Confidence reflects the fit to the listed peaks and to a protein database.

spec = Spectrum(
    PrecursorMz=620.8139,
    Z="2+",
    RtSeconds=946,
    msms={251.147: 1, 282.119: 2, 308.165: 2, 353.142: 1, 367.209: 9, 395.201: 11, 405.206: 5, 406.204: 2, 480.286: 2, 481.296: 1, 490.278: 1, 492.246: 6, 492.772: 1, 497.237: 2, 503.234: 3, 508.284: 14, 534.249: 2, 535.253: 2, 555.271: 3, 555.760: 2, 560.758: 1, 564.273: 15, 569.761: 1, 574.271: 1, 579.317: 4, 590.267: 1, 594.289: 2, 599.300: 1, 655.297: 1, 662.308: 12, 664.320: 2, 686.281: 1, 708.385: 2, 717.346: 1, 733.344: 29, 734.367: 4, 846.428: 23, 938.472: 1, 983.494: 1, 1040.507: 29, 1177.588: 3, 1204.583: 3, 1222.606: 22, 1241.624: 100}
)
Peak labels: 1040.507 y9, 733.344 y6, 846.428 y7, 564.273 y10²⁺, 508.284 b5, 662.308 y5, 395.201 b4, 367.209 a4, 492.246 y8²⁺, 405.206 y3, 579.317 b6, 555.271 y10-H2O²⁺, 282.119 SGH internal, 555.760 y10-NH3²⁺, 534.249 y4, 983.494 y8, 490.278 b5-H2O, 251.147 HL internal
Suggested sequence: LSGHLAQETER
How sure: 0.99
Precursor error: -6.1 ppm
Explained intensity: 51%
Bond coverage: 8 of 10
Protein match: Apolipoprotein A-IV (Apoa4, P06728)
Position in protein: 87-97
Protein's organism: Mus musculus
Measured neutral mass: 1239.613 Da
Specificity: one end was not made by the enzyme
Residues the ladder does not order: T9-R11

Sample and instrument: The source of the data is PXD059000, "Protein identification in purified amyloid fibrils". Sample source (organism): Mus musculus. Heart amyloid fibrils purified by homogenization, collagenase/DNase digestion and water extraction; urea denaturation, FASP trypsin digestion; 250 ng peptides on nanoElute2 PepSep C18, 30 min gradient, timsTOF Pro 2 DDA-PASEF. Recorded for this sample: health: AL amyloidosis; material: heart; extract: purified amyloid fibrils. Proteolytic enzyme: trypsin. Spectra from timsTOF Pro 2.